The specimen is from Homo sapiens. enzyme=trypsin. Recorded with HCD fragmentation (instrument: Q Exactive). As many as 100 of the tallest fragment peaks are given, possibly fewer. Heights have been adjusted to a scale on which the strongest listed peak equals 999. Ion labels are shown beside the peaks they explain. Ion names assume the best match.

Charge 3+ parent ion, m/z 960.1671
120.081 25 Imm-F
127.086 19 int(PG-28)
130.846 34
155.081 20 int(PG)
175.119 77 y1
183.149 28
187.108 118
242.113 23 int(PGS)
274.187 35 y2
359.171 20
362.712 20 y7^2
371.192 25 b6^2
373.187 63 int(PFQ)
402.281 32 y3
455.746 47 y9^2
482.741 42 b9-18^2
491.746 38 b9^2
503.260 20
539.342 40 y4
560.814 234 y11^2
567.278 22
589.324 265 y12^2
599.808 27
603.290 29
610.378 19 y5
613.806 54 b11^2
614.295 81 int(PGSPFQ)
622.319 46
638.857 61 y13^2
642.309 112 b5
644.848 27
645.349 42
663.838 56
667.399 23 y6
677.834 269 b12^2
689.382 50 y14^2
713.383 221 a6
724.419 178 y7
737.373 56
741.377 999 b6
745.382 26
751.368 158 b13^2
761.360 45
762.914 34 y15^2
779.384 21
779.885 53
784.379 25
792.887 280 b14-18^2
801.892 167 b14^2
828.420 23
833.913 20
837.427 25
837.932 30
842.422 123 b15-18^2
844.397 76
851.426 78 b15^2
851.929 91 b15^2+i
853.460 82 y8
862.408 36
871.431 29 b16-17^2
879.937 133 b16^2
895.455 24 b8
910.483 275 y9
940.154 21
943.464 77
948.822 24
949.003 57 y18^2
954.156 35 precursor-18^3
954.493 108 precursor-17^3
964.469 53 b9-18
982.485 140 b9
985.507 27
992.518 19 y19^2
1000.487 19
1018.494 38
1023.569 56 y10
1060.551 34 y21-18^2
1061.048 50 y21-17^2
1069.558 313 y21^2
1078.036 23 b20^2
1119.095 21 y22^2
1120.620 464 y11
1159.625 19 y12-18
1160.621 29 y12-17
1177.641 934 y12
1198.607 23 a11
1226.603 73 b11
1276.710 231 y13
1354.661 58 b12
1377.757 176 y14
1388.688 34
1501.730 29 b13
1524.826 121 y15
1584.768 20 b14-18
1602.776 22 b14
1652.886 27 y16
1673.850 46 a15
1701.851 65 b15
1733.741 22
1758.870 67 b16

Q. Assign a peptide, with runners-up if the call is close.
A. YRGQHVPGSPFQFTVGPLGEGGAHKVR [99%]